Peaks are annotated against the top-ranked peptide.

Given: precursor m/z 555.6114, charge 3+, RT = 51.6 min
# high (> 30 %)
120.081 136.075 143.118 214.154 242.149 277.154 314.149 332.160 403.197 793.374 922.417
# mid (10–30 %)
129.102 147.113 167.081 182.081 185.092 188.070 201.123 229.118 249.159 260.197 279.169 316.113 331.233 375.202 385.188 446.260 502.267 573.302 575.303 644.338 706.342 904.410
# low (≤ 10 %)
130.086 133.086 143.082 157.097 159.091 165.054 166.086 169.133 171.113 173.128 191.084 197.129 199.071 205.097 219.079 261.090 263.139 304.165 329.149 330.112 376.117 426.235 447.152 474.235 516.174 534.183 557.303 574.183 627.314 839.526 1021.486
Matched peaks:
147.113,y1+ +K
260.197,y2+ +L
331.233,y3+ +A
446.260,y4+ +D
575.303,y5+ +E
706.342,y6+ +M
793.374,y7+ +S
922.417,y8+ +E
1021.486,y9+ +V
171.113,b1+ +[Carbamidomethyl]-I
242.149,b2+ +A
426.235,b4+ +PS
573.302,b5+ +F
644.338,b6+ +A
129.102,y1-H2O+
130.086,y1-NH3+
904.410,y8-H2O+
143.118,a1+
214.154,a2+
157.097,int. PS-CO
167.081,int. PS-H2O
185.092,int. PS
191.084,int. SM-CO
201.123,int. VE-CO
219.079,int. SM
229.118,int. VE
261.090,int. ME
314.149,int. PSF-H2O
316.113,int. EDA
332.160,int. PSF
376.117,int. MED
403.197,int. APSF
447.152,int. MEDA
502.267,int. PSFAV
120.081,imm F
Candidates, best first: {"[Carbamidomethyl]-IAPSFAVESMEDALK": 0.85, "another sequence or form": 0.15}
Modified residues: carbamidomethylation on the N-terminus | Molecular formula: C73H117N17O25S | Calculated monoisotopic mass: 1663.8127 Da | Explained intensity: 72% | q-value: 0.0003 | Measured neutral mass: 1663.812 Da | Order taken from the database: P3-S4

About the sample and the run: Sample conditions: genotype: wild type; material: liver. Digestion protease: trypsin. The fragmentation method was HCD.